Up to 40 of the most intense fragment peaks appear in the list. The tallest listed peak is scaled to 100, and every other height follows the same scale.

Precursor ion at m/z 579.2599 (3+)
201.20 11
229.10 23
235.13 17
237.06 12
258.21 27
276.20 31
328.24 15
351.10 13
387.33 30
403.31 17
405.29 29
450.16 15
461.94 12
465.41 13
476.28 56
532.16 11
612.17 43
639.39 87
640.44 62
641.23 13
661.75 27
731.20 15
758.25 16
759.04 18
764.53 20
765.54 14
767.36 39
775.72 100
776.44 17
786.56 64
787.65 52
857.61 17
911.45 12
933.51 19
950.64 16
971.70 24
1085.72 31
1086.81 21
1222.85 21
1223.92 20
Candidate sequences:
1) GENNVHNNAFYAEEK (very high, 99%)
PTMs: none; Elemental formula: C74H106N22O27; Monoisotopic mass: 1734.7598 Da; Mass error: -1.1 ppm; Explained intensity: 52%; Bonds covered: 10 of 14; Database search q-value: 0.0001; Observed mass: 1734.758 Da
Explained peaks:
y(2): 276.20
y(3): 405.29
y(5): 639.39
y(6): 786.56
y(7): 857.61
y(8): 971.70
y(9): 1085.72
y(10): 1222.85
y(10)^2+: 612.17
y(11)^2+: 661.75
y(13)^2+: 775.72
b(9): 950.64
b(13)^2+: 731.20
y(3)-H2O or a(4): 387.33
y(9) iso1: 1086.81
y(10) iso1: 1223.92

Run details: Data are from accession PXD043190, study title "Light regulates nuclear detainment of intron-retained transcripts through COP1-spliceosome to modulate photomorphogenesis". Taxon: Arabidopsis thaliana. Sample conditions: genotype: DCS4 overexpression (Flag tag); treatment: immunoprecipitation bait DCS4 (Flag tag). Peptides were produced with trypsin as the protease. The mass spectrometer used was Orbitrap Fusion, with HCD as the fragmentation method. Fragment tolerance: 0.5 m/z.